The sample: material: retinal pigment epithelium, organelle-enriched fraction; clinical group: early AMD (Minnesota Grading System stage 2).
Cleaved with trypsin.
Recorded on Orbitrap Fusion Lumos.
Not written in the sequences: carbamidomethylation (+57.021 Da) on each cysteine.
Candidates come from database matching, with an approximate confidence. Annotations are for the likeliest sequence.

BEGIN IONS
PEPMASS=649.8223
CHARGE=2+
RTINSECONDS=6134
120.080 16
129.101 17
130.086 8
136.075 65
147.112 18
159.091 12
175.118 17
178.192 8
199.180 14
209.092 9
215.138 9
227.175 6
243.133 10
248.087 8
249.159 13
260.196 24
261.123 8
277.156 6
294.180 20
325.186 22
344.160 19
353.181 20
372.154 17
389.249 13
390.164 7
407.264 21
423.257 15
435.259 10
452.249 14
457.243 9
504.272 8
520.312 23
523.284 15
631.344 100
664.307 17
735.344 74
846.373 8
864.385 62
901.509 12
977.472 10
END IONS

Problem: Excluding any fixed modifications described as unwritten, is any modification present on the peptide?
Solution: Yes, the peptide has cyclisation to pyroglutamate on the N-terminus.

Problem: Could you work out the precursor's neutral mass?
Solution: The m/z less the proton mass (1.00728), all multiplied by 2, is 1297.630 Da.

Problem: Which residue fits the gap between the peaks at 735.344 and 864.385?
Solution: The spacing of 129.041 matches glutamate (E), whose residue mass is 129.043.

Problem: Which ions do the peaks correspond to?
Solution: 175.118 y(1); 389.249 y(3); 504.272 y(4); 664.307 y(5); 735.344 y(6); 864.385 y(7); 977.472 y(8); 209.092 b(2); 435.259 b(4); 846.373 y(7)-H2O; 294.180 a(3); 407.264 a(4)

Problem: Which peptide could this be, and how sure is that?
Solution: [-17.0265]-QPLLEACDTLR (confidence 0.99)

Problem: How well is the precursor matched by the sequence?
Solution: Theoretical m/z 649.8241; mass error -2.8 ppm.

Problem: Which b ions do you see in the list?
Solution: b2 and b4.

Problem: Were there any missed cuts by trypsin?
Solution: None were missed.

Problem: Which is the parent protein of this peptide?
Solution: Probable cysteine--tRNA ligase, mitochondrial (CARS2, Q9HA77), residues 520 to 530.